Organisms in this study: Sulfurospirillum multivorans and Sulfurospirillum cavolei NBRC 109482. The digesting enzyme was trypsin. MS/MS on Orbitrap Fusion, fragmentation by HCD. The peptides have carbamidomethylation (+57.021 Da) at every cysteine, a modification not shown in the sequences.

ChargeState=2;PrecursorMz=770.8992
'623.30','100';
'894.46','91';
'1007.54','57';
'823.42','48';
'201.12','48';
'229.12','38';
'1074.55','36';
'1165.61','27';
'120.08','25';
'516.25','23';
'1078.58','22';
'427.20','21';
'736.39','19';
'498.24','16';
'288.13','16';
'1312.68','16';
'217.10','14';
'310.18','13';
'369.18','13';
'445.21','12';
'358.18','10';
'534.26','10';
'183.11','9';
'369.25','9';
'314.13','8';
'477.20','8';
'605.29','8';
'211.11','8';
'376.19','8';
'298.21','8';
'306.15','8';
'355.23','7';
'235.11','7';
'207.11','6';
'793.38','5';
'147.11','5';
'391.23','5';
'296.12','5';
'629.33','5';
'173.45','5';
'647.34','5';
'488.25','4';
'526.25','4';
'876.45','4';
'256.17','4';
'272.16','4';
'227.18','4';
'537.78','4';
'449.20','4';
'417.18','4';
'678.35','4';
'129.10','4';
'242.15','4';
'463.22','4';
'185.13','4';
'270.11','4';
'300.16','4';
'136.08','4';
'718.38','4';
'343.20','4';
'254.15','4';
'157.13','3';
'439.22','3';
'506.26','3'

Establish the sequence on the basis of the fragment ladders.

Taking the precursor at m/z 770.8992 with its charge of 2+, we get a neutral mass of 1539.784 Da.

y ions, from the C-terminus, starting at water plus a proton (19.018):
y1 147.11: +128.09 = K
y2 310.18: +163.07 = Y
y3 439.22: +129.04 = E
y4 526.25: +87.03 = S
y5 623.30: +97.05 = P
y6 736.39: +113.09 = L/I
y7 823.42: +87.03 = S
y8 894.46: +71.04 = A
y9 1007.54: +113.08 = L/I
y10 1078.58: +71.04 = A
y11 1165.61: +87.03 = S
y12 1312.68: +147.07 = F
The last y ion falls 228.11 short of MH+, which corresponds to a gap that may be D + L/I, or E + V, or M + P (this step gives no order)

For the b series, read from the N-terminus and start from a proton (1.007):
b2 229.12: +228.11 = a gap that may be D + L/I, or E + V, or M + P (this step gives no order)
b3 376.19: +147.07 = F
b4 463.22: +87.03 = S
b5 534.26: +71.04 = A
b6 647.34: +113.08 = L/I
b7 718.38: +71.04 = A

Reading, N- to C-terminus: [gap 228.11]FSALASLPSEYK (unresolved stretches are given as masses). L = Leu or Ile.

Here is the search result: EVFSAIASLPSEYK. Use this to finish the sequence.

The gap of 228.11 is EV, calculated 228.111.
The whole peptide comes to 1539.782 Da, against 1539.784 measured.

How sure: near certain, 99%
Marked peaks: y1 +K at 147.11; y2 +Y at 310.18; y3 +E at 439.22; y4 +S at 526.25; y5 +P at 623.30; y6 +L at 736.39; y7 +S at 823.42; y8 +A at 894.46; y9 +I at 1007.54; y10 +A at 1078.58; y11 +S at 1165.61; y12 +F at 1312.68; b2 +EV at 229.12; b3 +F at 376.19; b4 +S at 463.22; b5 +A at 534.26; b6 +I at 647.34; b7 +A at 718.38; y1-H2O at 129.10; y5-H2O at 605.29; y8-H2O at 876.45; b2-H2O at 211.11; b3-H2O at 358.18; b4-H2O at 445.21; b5-H2O at 516.25; b6-H2O at 629.33; a2 at 201.12; a5 at 506.26; int(AI-CO) at 157.13; int(AI) at 185.13; int(FS-CO) at 207.11; int(FS-H2O) at 217.10; int(FS) at 235.11; int(SAI-H2O) at 254.15; int(AIA) at 256.17; int(SAI) at 272.16; int(FSA-H2O) at 288.13; int(PSE-H2O) at 296.12; int(FSA) at 306.15; int(PSE) at 314.13; int(SAIA) at 343.20; int(PSEY) at 477.20; F immonium at 120.08; Y immonium at 136.08